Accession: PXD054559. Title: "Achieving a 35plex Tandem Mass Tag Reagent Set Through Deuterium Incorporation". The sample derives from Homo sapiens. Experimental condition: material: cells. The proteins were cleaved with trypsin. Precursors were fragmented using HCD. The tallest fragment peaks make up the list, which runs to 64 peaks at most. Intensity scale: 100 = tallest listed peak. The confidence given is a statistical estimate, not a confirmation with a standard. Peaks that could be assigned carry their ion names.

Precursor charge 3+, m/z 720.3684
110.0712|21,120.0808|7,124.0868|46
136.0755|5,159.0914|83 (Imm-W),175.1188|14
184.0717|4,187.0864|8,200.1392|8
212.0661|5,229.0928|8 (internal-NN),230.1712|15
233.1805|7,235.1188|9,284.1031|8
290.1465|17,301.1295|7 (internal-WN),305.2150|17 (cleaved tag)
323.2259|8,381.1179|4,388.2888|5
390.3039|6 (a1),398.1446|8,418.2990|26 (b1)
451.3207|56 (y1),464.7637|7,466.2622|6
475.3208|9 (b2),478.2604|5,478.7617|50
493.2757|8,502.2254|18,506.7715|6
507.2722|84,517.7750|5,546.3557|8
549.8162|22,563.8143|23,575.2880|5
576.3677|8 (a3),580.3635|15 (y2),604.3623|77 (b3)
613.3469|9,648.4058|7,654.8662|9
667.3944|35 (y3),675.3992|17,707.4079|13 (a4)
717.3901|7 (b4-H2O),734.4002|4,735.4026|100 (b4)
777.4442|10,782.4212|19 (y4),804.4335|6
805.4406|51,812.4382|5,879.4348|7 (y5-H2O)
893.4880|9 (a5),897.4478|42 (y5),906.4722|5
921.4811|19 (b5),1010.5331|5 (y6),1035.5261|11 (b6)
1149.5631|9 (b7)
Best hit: [+304.2071]-LGEMWNNLN[+0.9840]DSEK[+304.2071] - very strong
Mods: a TMTpro tag on the N-terminus, deamidation on N9 and a TMTpro tag on K13
Molecular formula: C81[13C]14H149N19[15N]4O31S
Error: -1.3 ppm
Intensity explained: 51%
Backbone bonds with an ion: 12 of 12
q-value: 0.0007
Protein match: High mobility group protein B3 (HMGB3, O15347)
Species: Homo sapiens
Observed mass: 2158.083 Da
Residues whose order the peaks leave open: none